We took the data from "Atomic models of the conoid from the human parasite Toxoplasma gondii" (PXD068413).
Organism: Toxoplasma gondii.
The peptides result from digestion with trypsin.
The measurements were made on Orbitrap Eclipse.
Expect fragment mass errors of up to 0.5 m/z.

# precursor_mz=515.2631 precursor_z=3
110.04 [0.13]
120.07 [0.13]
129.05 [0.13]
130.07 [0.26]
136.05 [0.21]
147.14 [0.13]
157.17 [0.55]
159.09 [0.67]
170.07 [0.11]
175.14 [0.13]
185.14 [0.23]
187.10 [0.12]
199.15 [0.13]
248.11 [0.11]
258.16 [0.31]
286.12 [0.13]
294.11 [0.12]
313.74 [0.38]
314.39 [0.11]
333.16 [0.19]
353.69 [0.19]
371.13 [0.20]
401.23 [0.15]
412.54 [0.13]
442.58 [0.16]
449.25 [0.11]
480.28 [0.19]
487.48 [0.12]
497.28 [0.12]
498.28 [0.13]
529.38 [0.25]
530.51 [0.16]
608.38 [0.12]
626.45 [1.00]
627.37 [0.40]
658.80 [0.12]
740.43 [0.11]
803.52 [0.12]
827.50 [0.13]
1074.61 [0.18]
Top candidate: ALWVSC(+57.02)SNPPVWK
Reliability: 99%
PTMs: carbamidomethylation on C6
Calculated mass: 1542.7653 Da
Mass error: +1.4 ppm
Explained intensity: 59%
Backbone bonds with an ion: 8 of 12
Protein match: Uncharacterized protein (TGME49_268830, S8F0X4)
Observed mass: 1542.767 Da
Order taken from the database: A1-L2, W3-V4, S5-C6, P10-V11
Annotation:
y1-H2O 129.05
y1-NH3 130.07
y1 147.14
a2 157.17
immonium W 159.09
b2 185.14
y5^2 313.74
y2 333.16
b3 or y6^2 371.13
y4 529.38
y5-H2O 608.38
y5 626.45
y5+i 627.37
y6 740.43
y7 827.50
y9 1074.61